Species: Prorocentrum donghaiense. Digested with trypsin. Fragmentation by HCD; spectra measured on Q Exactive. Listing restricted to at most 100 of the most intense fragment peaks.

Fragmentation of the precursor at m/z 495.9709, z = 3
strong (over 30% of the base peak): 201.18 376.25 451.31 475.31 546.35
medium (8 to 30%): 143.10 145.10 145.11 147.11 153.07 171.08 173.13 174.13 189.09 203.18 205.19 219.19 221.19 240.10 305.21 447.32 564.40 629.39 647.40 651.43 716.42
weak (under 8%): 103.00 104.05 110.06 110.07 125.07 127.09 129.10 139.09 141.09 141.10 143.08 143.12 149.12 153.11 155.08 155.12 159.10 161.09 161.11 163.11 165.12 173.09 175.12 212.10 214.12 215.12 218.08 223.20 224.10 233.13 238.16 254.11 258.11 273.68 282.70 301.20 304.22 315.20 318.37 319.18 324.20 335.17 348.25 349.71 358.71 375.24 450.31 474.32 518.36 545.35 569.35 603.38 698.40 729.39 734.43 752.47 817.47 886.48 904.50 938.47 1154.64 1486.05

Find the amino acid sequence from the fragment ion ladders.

The precursor appears at m/z 495.9709 with charge 3+; its neutral mass is 1484.891 Da.

Reading the y ions from the C-terminus, with water plus a proton (19.018) as the start:
y1 451.31: +432.29 = K(+304.21)
y2 564.40: +113.09 = L/I
y3 651.43: +87.03 = S
y4 752.47: +101.04 = T
How far from the last y ion to MH+? 733.43 = a gap, left open

b series from the N-terminal end, starting value H+ (1.007):
b1 376.25: +375.24 = A with the terminal +304.21
b2 475.31: +99.06 = V
b3 546.35: +71.04 = A
b4 647.40: +101.05 = T
b5 734.43: +87.03 = S

[iTRAQ8plex]-AVATSTSLK[iTRAQ8plex], calculated mass 1484.902 Da, is the peptide that was matched. The masses do not tell L from I, so that choice is not read from the ladders.

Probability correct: 90%
Fragment annotation:
mz,ion
451.31,y(1)
564.40,y(2)
282.70,y(2)^2
651.43,y(3)
752.47,y(4)
376.25,b(1)
475.31,b(2)
546.35,b(3)
647.40,b(4)
734.43,b(5)
629.39,b(4)-H2O
716.42,b(5)-H2O
817.47,b(6)-H2O
904.50,b(7)-H2O
348.25,a(1)
447.32,a(2)
518.36,a(3)
155.08,int AT-H2O
161.09,int TS-CO
171.08,int TS-H2O
173.09,int AT
189.09,int TS
305.21,tag ion